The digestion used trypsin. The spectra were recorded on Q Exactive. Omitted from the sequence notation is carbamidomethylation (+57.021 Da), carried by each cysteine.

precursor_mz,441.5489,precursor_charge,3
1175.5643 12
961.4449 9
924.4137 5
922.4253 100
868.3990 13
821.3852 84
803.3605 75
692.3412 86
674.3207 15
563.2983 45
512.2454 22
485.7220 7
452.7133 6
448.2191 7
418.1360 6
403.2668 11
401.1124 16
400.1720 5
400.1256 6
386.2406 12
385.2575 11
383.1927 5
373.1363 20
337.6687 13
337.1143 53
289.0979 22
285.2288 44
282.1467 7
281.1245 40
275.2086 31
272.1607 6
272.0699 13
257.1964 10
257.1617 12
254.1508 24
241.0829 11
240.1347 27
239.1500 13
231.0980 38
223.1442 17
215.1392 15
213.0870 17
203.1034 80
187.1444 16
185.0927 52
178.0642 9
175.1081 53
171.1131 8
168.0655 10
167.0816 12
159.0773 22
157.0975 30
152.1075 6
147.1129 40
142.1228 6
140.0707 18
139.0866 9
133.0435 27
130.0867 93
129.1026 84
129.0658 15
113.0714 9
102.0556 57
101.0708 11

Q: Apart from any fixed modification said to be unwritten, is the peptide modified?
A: No reportable modification.

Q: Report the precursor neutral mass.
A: Result 1321.625 Da; calc: (m/z − 1.00728) × 3.

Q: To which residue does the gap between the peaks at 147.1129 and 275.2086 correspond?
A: They sit 128.0957 apart, and that matches lysine (K) (residue mass 128.0950).

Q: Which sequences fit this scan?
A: {"EGLTTEECQKK": 0.99}

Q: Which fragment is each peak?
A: 101.0708 = imm Q; 102.0556 = a1; 129.1026 = y1-H2O; 130.0867 = y1-NH3; 133.0435 = imm C(cam); 147.1129 = y1; 159.0773 = a2; 171.1131 = internal-GL; 175.1081 = internal-TT-CO; 185.0927 = internal-TT-H2O; 187.1444 = internal-LT-CO; 203.1034 = internal-TT; 213.0870 = internal-TE-H2O; 215.1392 = internal-LT; 231.0980 = internal-TE; 257.1617 = internal-QK; 257.1964 = y2-H2O; 272.1607 = a3; 275.2086 = y2; 289.0979 = internal-CQ; 337.6687 = y5-H2O²⁺; 383.1927 = b4-H2O; 385.2575 = y3-H2O; 386.2406 = y3-NH3; 403.2668 = y3; 452.7133 = y7-H2O²⁺; 512.2454 = y8²⁺; 563.2983 = y4; 692.3412 = y5; 821.3852 = y6; 922.4253 = y7

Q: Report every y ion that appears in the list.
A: y1, y2, y3, y4, y5, y6, y7 and y8.

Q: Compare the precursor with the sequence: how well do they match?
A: The mass error is +4.9 ppm, as the calculated m/z is 441.5467.

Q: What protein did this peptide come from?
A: HAMP domain protein (TPHV1_140040, A0A0B7GU88, Treponema phagedenis), residues 80 to 90 (other genes whose proteins hold it: 1).

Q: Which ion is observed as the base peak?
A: What appears at m/z 922.4253 is y7, namely the last 7 residues (TEECQKK), charge 1+.